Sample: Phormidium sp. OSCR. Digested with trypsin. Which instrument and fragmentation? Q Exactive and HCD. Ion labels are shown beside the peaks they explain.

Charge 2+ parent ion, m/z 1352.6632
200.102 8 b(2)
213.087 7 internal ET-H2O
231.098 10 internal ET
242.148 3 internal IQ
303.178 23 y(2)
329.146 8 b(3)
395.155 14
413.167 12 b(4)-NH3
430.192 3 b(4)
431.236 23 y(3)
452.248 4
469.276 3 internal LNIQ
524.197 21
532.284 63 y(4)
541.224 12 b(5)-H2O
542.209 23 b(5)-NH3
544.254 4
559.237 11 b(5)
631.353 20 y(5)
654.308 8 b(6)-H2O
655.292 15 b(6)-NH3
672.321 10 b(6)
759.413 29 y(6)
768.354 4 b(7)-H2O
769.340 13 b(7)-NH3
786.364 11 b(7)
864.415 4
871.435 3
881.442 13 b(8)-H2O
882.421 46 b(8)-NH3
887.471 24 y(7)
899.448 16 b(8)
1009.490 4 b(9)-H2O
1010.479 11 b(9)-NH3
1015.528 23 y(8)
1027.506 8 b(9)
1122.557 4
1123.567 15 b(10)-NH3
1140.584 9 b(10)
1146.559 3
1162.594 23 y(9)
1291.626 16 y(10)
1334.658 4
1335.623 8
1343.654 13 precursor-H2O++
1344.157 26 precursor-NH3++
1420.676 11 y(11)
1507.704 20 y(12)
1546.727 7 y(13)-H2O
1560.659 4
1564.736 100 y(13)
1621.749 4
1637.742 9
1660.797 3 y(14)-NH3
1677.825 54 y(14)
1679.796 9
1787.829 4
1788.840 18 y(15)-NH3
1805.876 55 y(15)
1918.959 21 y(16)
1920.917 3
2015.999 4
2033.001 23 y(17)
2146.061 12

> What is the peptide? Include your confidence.
QAETELNIQLGSEEFQQQVTQQR
Match confidence: very high
Competing matches: none

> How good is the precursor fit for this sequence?
Calc. m/z 1352.6623, error +0.7 ppm.

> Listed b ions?
b2, b3, b4, b5, b6, b7, b8, b9 and b10.

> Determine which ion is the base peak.
The ion observed at m/z 1564.736 is y(13). It represents the last 13 residues (GSEEFQQQVTQQR), charge 1+.